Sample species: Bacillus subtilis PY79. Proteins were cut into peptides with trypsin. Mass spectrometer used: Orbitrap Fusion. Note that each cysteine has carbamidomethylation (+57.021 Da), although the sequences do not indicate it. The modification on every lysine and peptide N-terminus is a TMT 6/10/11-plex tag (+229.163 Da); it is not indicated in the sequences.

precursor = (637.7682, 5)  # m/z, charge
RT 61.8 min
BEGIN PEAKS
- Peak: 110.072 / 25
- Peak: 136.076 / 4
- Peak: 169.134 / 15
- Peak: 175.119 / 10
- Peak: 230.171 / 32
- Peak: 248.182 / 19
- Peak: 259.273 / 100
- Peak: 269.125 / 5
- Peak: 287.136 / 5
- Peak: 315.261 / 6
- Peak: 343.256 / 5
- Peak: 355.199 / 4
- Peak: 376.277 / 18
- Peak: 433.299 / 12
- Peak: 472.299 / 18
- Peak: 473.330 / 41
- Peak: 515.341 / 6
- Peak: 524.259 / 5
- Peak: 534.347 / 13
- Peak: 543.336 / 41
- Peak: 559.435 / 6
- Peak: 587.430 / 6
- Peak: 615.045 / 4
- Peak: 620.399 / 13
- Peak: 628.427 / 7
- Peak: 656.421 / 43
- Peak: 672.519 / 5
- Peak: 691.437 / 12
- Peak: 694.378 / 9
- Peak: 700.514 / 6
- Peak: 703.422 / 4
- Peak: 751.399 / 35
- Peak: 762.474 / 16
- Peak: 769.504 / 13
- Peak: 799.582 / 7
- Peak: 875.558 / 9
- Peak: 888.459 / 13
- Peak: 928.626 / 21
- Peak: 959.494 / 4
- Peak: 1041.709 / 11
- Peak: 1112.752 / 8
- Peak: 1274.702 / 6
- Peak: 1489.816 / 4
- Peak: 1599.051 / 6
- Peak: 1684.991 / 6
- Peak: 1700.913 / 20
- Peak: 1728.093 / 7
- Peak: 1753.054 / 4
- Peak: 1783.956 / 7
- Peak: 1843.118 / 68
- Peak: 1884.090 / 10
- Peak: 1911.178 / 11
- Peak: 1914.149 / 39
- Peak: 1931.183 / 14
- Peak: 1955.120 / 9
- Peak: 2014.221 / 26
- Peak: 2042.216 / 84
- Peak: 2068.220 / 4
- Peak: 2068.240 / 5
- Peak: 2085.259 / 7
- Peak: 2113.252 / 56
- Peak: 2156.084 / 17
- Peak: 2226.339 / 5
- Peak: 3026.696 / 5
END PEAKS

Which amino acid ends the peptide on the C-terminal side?
K (lysine).

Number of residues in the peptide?
The peptide has 21 residues.

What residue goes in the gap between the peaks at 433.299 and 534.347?
The separation is 101.048, consistent with threonine (T) at residue mass 101.048.

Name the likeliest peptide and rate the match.
KLVEIAEKEDAQAIAHGCTGK
Posterior probability: 0.99

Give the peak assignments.
376.277 y1 | 433.299 y2 | 534.347 y3 | 694.378 y4 | 751.399 y5 | 888.459 y6 | 959.494 y7 | 587.430 b1 | 700.514 b2 | 799.582 b3 | 928.626 b4 | 1041.709 b5 | 1112.752 b6 | 1599.051 b8 | 1728.093 b9 | 1843.118 b10 | 615.045 b10 3+ | 1914.149 b11 | 2042.216 b12 | 2113.252 b13 | 2226.339 b14 | 559.435 a1 | 672.519 a2 | 2014.221 a12 | 2085.259 a13 | 110.072 Imm-H | 230.171 cleaved tag

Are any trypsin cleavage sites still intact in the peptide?
Yes; the enzyme missed 2, after K1 and K8.

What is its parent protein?
Argininosuccinate synthase (argG, O34347), residues 101 to 121.

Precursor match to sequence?
The mass error is -1.6 ppm, as the calculated m/z is 637.7692.